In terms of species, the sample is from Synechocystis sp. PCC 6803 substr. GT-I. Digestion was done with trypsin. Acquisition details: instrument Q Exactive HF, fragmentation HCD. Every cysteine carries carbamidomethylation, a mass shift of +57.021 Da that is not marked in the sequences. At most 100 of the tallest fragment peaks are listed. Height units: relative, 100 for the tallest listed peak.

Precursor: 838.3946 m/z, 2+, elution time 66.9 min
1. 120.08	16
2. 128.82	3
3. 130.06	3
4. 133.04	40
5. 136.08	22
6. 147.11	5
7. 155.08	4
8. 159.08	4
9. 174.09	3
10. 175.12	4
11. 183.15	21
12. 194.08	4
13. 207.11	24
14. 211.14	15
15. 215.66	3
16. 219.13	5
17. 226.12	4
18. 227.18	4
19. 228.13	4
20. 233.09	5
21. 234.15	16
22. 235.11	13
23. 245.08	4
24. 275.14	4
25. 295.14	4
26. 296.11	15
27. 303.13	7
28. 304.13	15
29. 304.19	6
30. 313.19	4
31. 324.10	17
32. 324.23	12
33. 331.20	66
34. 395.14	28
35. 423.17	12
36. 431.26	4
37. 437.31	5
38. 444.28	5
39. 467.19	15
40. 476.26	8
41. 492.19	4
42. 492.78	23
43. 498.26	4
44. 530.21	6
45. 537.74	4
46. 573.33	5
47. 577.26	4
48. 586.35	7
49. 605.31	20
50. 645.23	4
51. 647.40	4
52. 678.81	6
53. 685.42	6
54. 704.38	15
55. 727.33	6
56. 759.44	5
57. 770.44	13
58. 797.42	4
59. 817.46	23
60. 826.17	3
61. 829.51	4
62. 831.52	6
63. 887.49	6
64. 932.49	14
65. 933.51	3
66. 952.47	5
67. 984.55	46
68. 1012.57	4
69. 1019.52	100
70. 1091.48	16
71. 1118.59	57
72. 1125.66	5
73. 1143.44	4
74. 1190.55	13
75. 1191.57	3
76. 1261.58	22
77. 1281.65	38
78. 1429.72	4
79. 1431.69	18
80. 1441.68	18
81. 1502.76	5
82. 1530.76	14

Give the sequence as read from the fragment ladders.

Given a precursor m/z of 838.3946 and a charge of 2+, the neutral mass equals 1674.775 Da.

y series, C-terminal residue first, counted from water plus a proton (19.018):
y1 175.12: +156.10 = R
y(n) 476.26: +301.14 = a gap that this step does not resolve
y(n) 605.31: +129.05 = E
y(n) 704.38: +99.07 = V
y(n) 817.46: +113.08 = L/I
y(n) 932.49: +115.03 = D
y(n) 1019.52: +87.03 = S
y(n) 1118.59: +99.07 = V
y(n) 1281.65: +163.06 = Y
y(n) 1441.68: +160.03 = C(+57.02)
Mass difference, last y ion to MH+: 234.10 = a gap (could be A + Y, or F + S, or H + P, in either order)

b ions in order from the N-terminus, measured from a proton (1.007):
b2 235.11: +234.10 = a gap (could be A + Y, or F + S, or H + P, in either order)
b3 395.14: +160.03 = C(+57.02)

Putting the steps together: [234.10 Da]CYVSDLVE[301.14 Da]R. This is not a full sequence. Each L may be isoleucine.

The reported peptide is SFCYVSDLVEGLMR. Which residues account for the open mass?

Gap 234.10 -> SF (234.100)
Gap 301.14 -> GLM (301.146)
Total: 1674.775 Da calculated, 1674.775 Da from the precursor.

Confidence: almost certain
Fragment matches:
175.12	y1
476.26	y4
605.31	y5
704.38	y6
817.46	y7
932.49	y8
1019.52	y9
1118.59	y10
1281.65	y11
1441.68	y12
235.11	b2
395.14	b3
207.11	a2
423.17	CYV internal
120.08	imm(F)
133.04	imm(C(cam))
136.08	imm(Y)
Likely interfering peptide: GEYGGLVYLPISAENDFVAAIPSK [z=3] - y1 147.11, y2 234.15, y3 331.20, y4 444.28, b6 577.26, y6 586.35, y7 685.42